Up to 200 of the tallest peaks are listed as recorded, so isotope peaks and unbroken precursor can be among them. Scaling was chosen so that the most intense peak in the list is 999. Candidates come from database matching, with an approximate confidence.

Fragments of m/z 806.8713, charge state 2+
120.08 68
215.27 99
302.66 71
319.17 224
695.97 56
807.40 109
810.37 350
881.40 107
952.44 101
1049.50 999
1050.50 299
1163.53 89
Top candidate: FSTNNPAATQFDGSR, probable
Modifications: none; Monoisotopic mass: 1611.7277 Da; Error: +0.2 ppm; Order not shown by the fragments: F1-N4, T9-D12, G13-R15
Fragment annotation: y10 1049.50; y7 810.37; y10 13C 1050.50; y3 319.17; y8 881.40; y9 952.44; y11 1163.53; immonium F 120.08

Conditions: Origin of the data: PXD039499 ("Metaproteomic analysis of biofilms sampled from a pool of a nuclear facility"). Conditions of this sample: organism: biofilm bacterial community (Sphingomonas, Caulobacter, Acidovorax); material: biofilm scraped from pool wall; setting: storage pool for radioactive materials in a nuclear facility. Digestion of the proteins employed trypsin. The data come from Q Exactive HF.